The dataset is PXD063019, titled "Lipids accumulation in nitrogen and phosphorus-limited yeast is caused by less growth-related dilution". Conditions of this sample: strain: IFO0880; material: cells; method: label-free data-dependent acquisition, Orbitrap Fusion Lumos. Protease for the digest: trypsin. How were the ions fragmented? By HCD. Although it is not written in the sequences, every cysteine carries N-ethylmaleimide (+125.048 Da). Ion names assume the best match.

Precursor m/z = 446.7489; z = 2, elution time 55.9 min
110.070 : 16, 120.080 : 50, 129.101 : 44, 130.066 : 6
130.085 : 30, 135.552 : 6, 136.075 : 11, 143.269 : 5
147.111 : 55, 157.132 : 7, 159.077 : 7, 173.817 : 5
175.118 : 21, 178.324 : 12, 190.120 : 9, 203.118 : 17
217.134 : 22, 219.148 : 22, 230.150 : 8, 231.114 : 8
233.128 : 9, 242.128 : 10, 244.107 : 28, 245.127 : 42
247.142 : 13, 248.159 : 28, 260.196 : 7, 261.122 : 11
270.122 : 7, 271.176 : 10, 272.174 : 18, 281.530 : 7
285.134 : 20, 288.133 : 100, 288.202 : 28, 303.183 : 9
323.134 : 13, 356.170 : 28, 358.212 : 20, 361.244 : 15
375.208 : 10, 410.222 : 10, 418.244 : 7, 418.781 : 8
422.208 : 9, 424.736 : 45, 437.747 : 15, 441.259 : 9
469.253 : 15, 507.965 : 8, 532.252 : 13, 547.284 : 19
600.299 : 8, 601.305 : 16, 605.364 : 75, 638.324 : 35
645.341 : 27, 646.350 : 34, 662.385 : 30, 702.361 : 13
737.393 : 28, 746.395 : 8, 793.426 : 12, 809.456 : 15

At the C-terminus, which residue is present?
The residue is lysine (K).

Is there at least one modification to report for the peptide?
Affirmative: dehydration on T1.

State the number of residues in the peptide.
Length: 8 residues.

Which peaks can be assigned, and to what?
120.08 imm F; 129.10 y1-H2O; 130.09 y1-NH3; 147.11 y1; 203.12 a2; 217.13 internal PF-CO; 230.15 y2-H2O; 231.11 b2; 245.13 internal PF; 248.16 y2; 270.12 b3-H2O; 288.13 b3; 303.18 y5++; 358.21 internal PFI; 361.24 y3; 437.75 prec-H2O++; 532.25 b5; 605.36 y5; 645.34 b6; 662.39 y6; 746.40 b7; 809.46 y7

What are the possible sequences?
T[-18.0106]FGPFITK
Assignment confidence: fairly confident

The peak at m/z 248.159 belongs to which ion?
m/z 248.159 is assigned as y2, that is, the last 2 residues (TK), charge 1+.

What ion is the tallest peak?
The peak at m/z 288.133 is b3: the first 3 residues (TFG), charge 1+.

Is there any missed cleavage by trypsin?
None present.